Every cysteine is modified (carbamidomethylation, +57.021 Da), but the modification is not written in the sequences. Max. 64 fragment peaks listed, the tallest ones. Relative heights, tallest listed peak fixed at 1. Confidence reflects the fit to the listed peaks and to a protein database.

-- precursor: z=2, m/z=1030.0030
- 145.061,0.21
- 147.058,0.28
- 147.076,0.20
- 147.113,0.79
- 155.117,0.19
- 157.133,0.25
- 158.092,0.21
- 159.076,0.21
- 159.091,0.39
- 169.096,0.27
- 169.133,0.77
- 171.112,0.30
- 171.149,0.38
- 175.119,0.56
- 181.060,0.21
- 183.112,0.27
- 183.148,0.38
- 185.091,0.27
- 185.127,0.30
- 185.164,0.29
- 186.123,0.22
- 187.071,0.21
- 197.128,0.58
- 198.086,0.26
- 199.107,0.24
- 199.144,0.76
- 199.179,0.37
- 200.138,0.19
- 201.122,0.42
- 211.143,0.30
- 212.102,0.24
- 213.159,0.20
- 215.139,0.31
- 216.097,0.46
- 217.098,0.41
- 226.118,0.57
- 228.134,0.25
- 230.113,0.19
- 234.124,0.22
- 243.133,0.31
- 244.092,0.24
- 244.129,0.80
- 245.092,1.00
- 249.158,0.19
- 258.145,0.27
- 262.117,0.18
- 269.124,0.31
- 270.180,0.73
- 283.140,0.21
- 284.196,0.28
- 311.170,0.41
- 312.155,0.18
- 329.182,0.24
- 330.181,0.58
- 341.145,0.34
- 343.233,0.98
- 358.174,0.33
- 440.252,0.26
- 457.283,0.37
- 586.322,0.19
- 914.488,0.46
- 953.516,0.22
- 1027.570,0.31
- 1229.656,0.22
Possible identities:
* N(-17.03)FLSGSDDNVISQIENPVK | 35%
* something else | 65%
Measured neutral mass: 2057.991 Da
What each peak is: y1 (147.113) | a2 (217.098) | b2 (245.092) | int LSG (258.145) | int NPV (311.170) | int ISQ (329.182) | a3 (330.181) | b3-NH3 (341.145) | y3 (343.233) | b3 (358.174) | y4-NH3 (440.252) | y4 (457.283) | y5 (586.322) | y8 (914.488) | y9 (1027.570)

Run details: Digestion of the proteins employed trypsin. Fragmentation | HCD.